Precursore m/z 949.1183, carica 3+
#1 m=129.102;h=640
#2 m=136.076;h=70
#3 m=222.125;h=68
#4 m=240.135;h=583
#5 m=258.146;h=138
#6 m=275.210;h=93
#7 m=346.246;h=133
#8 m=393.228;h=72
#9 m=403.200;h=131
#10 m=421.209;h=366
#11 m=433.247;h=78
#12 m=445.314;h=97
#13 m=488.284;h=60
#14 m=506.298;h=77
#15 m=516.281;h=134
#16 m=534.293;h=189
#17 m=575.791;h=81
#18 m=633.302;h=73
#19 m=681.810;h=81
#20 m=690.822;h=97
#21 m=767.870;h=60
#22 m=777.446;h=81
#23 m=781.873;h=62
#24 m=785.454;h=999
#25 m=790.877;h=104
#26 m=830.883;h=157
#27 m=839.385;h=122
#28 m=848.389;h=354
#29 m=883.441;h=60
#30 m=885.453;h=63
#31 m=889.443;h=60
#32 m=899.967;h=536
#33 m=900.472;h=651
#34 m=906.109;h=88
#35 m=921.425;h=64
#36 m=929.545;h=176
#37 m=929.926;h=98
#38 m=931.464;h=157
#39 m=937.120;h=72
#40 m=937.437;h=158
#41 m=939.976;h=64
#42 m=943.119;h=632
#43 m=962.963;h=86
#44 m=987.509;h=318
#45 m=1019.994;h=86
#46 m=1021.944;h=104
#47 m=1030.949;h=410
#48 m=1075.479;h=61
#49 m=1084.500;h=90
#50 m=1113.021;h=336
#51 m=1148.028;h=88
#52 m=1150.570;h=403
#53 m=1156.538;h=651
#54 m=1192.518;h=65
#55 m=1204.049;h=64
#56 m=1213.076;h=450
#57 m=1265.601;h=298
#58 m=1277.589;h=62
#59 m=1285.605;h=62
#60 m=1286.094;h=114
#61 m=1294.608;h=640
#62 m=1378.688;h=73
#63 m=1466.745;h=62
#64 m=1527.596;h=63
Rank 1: EKYLSGENSKEDSLDYSDPNEVAKK (99%)
Mods: none | Formula: C121H189N31O48 | Calculated mass: 2844.3301 Da | Precursor error: +1.0 ppm | Intensity explained: 84% | Backbone bonds with an ion: 19 of 24 | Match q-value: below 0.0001 | Organism: Methanococcus maripaludis | Precursor neutral mass: 2844.333 Da
Fragment matches:
#1 m=129.102;h=640 <y1-H2O>
#2 m=136.076;h=70 <imm. Y>
#3 m=222.125;h=68 <?>
#4 m=240.135;h=583 <b2-H2O>
#5 m=258.146;h=138 <b2>
#6 m=275.210;h=93 <y2>
#7 m=346.246;h=133 <y3>
#8 m=393.228;h=72 <y7 2+>
#9 m=403.200;h=131 <b3-H2O>
#10 m=421.209;h=366 <b3>
#11 m=433.247;h=78 <?>
#12 m=445.314;h=97 <y4>
#13 m=488.284;h=60 <?>
#14 m=506.298;h=77 <a4>
#15 m=516.281;h=134 <b4-H2O>
#16 m=534.293;h=189 <b4>
#17 m=575.791;h=81 <y10 2+>
#18 m=633.302;h=73 <b11 2+>
#19 m=681.810;h=81 <b12-H2O 2+>
#20 m=690.822;h=97 <b12 2+>
#21 m=767.870;h=60 <?>
#22 m=777.446;h=81 <?>
#23 m=781.873;h=62 <b14-H2O 2+>
#24 m=785.454;h=999 <y7>
#25 m=790.877;h=104 <b14 2+>
#26 m=830.883;h=157 <?>
#27 m=839.385;h=122 <b15-H2O 2+>
#28 m=848.389;h=354 <b15 2+>
#29 m=883.441;h=60 <y8-NH3>
#30 m=885.453;h=63 <?>
#31 m=889.443;h=60 <?>
#32 m=899.967;h=536 <?>
#33 m=900.472;h=651 <y8>
#34 m=906.109;h=88 <y24 3+>
#35 m=921.425;h=64 <b8>
#36 m=929.545;h=176 <?>
#37 m=929.926;h=98 <b16 2+>
#38 m=931.464;h=157 <?>
#39 m=937.120;h=72 <?>
#40 m=937.437;h=158 <?>
#41 m=939.976;h=64 <?>
#42 m=943.119;h=632 <prec-H2O 3+>
#43 m=962.963;h=86 <y17 2+>
#44 m=987.509;h=318 <y9>
#45 m=1019.994;h=86 <y18 2+>
#46 m=1021.944;h=104 <b18-H2O 2+>
#47 m=1030.949;h=410 <b18 2+>
#48 m=1075.479;h=61 <?>
#49 m=1084.500;h=90 <y19 2+>
#50 m=1113.021;h=336 <y20 2+>
#51 m=1148.028;h=88 <y21-NH3 2+>
#52 m=1150.570;h=403 <y10>
#53 m=1156.538;h=651 <y21 2+>
#54 m=1192.518;h=65 <b21-NH3 2+>
#55 m=1204.049;h=64 <y22-H2O 2+>
#56 m=1213.076;h=450 <y22 2+>
#57 m=1265.601;h=298 <b11>
#58 m=1277.589;h=62 <?>
#59 m=1285.605;h=62 <y23-H2O 2+>
#60 m=1286.094;h=114 <b23 2+>
#61 m=1294.608;h=640 <y23 2+>
#62 m=1378.688;h=73 <y12>
#63 m=1466.745;h=62 <?>
#64 m=1527.596;h=63 <?>

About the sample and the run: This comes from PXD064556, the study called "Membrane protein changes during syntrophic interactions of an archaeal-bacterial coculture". The study's record names Nitratidesulfovibrio vulgaris str. Hildenborough and Methanococcus maripaludis S2. Conditions of this sample: treatment: monoculture; material: whole cells; medium: CCMA medium, anaerobic, 37 °C; time: stationary phase. Digestion protease: trypsin. Fragmentation by HCD; spectra measured on Orbitrap Exploris 480.